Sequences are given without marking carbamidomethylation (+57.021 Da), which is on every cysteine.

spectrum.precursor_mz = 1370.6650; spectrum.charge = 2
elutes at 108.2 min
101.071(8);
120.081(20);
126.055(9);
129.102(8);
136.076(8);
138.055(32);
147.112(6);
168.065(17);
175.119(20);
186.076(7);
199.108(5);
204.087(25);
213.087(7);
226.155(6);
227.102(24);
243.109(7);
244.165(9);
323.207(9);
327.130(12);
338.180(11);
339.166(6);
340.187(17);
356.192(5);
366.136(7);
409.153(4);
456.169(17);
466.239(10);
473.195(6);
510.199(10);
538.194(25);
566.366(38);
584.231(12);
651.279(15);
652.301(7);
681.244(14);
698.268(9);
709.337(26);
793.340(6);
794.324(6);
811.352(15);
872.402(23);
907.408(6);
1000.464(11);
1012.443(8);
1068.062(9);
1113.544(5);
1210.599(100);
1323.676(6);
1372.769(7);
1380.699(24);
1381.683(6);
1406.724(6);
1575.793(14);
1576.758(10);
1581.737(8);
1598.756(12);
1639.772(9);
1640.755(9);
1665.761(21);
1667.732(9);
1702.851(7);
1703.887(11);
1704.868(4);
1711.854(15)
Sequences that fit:
1. FAPDNEQNILW[+31.9898]GLPLQYGWQYR | 0.90
PTMs: dioxidation on W11
Formula: C128H178N32O36
Monoisotopic mass: 2739.3081 Da
Error: +2.7 ppm
Cleavages seen: 12 of 21
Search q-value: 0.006
Source protein: Protein LEG1 homolog (LEG1, Q6P5S2)
Residues the ladder does not order: F1-I9, G18-W19
Labelled peaks: 175.12 y1, 338.18 y2, 466.24 y3, 709.34 y5, 872.40 y6, 1000.46 y7, 1113.54 y8, 1210.60 y9, 1323.68 y10, 1380.70 y11, 1598.76 y12, 1711.85 y13, 1581.74 y12-NH3, 1012.44 b9-NH3, 327.13 int(PDN), 356.19 int(QNI), 456.17 int(PDNE), 584.23 int(PDNEQ), 698.27 int(PDNEQN), 101.07 Imm-Q, 120.08 Imm-F, 136.08 Imm-Y

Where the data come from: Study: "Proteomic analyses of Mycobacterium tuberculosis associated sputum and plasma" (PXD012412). Species listed for the study: Mycobacterium tuberculosis and Homo sapiens. The sample: extract: FASP tryptic digest. The sample was digested using trypsin. Mass spectrometer Q Exactive, fragmentation HCD.